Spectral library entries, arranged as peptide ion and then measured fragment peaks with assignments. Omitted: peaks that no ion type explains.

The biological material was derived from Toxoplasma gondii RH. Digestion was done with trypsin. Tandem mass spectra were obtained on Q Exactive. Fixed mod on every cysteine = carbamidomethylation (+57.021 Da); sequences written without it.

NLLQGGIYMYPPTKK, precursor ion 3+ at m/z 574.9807
129.10 0.26 "y1-H2O"
130.09 0.09 "y1-NH3"
136.08 1.00 "imm. Y"
147.11 0.11 "y1"
200.14 0.65 "a2"
228.13 0.16 "b2"
242.15 0.04 "int. LQ"
341.22 0.05 "b3"
424.26 0.17 "int. PPTK"
473.31 0.12 "y4"
552.35 0.05 "y5-H2O"
570.36 0.62 "y5"
733.42 0.14 "y6"
864.46 0.05 "y7"
1027.52 0.14 "y8"
1254.64 0.10 "y11"
Certainty: 99%

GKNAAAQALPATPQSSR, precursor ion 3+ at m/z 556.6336
158.09 0.05 "y1-NH3"
169.10 0.17 "b2-NH3"
175.12 0.24 "y1"
186.12 0.06 "b2"
200.10 0.06 "int. AQ"
226.12 0.08 "int. PQ"
257.13 0.03 "int. NAA"
262.15 0.03 "y2"
270.14 0.08 "int. PAT"
272.17 0.04 "a3"
287.65 0.07 "y5^2"
329.17 0.05 "y6-H2O^2"
349.19 0.03 "y3"
413.21 0.08 "y8-H2O^2"
422.22 0.05 "y8^2"
442.24 0.05 "b5"
477.24 0.05 "y4"
496.25 0.03 "b6-NH3"
513.28 0.05 "b6"
574.30 0.34 "y5"
624.32 0.03 "b7-NH3"
641.34 0.08 "b7"
675.34 0.13 "y6"
694.36 0.02 "b8-H2O"
695.35 0.08 "b8-NH3"
712.38 0.18 "b8"
746.38 0.12 "y7"
825.43 0.12 "y8-H2O"
843.43 1.00 "y8"
Certainty: 99%

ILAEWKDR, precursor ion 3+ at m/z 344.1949
84.04 0.07 "imm. E-H2O"
84.08 0.10 "imm. K-NH3"
86.10 1.00 "imm. L/I"
102.06 0.07 "imm. E"
112.09 0.02 "imm. R-NH3"
157.13 0.10 "int. LA-CO"
158.09 0.02 "y1-NH3"
159.09 0.07 "imm. W"
173.09 0.06 "int. AE-CO"
175.12 0.19 "y1"
185.13 0.07 "int. LA"
199.18 0.05 "a2"
201.09 0.03 "int. AE"
290.15 0.04 "y2"
302.66 0.03 "y4^2"
358.18 0.06 "y5-H2O^2"
402.71 0.05 "y6^2"
418.24 0.05 "y3"
604.32 0.10 "y4"
733.37 0.04 "y5"
Certainty: 99%

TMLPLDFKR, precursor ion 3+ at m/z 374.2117
84.08 0.21 "imm. K-NH3"
86.10 0.97 "imm. L/I"
104.05 0.16 "imm. M"
120.08 0.67 "imm. F"
175.12 0.50 "y1"
183.15 0.77 "int. LP-CO"
205.10 0.84 "a2"
211.14 0.22 "int. LP"
217.14 0.38 "int. ML-CO"
225.65 0.16 "y3^2"
233.10 0.19 "b2"
245.13 0.05 "int. ML"
303.21 0.20 "y2"
326.17 0.25 "int. PLD"
388.23 0.74 "y6^2"
450.28 0.46 "y3"
565.31 1.00 "y4"
678.40 0.82 "y5"
775.45 0.45 "y6"
Certainty: 99%